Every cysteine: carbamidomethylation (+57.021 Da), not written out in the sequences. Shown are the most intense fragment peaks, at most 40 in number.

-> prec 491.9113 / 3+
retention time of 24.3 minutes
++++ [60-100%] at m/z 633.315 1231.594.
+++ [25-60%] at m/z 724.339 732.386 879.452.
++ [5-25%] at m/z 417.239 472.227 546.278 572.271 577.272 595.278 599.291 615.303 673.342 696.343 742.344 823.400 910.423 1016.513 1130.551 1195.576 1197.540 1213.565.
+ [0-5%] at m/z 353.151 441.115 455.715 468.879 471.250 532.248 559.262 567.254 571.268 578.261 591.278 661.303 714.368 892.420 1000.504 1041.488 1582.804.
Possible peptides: {"EITNHFVSELER": "firm"}
Modifications: none
Molecular formula: C64H100N18O22
Precursor error: -9.4 ppm
Bond coverage: 8 of 11
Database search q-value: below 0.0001
Protein match: Phosphotransferase (PDIGIT_LOCUS8557, A0A9W4UGF0)
Location: 43-54
Measured neutral mass: 1472.712 Da
Stretches of unproven order: E1-I2, L10-R12
Marked peaks:
internal TNH 353.151
y3 417.239
b8-18^2 455.715
y4 546.278
b5-18 577.272
b5-17 578.261
b5 595.278
y5-18 615.303
y5 633.315
y6-18 714.368
b6-18 724.339
y6 732.386
b6 742.344
b7-18 823.400
y7 879.452
b8-18 910.423
y8 1016.513
y9 1130.551
y10 1231.594

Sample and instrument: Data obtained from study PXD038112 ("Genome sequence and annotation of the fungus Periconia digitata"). The sample is from Periconia digitata. Sample conditions: strain: Y3 (CNCM I-4278); material: mycelium. Proteolytic enzyme: trypsin. Data acquired on timsTOF Pro.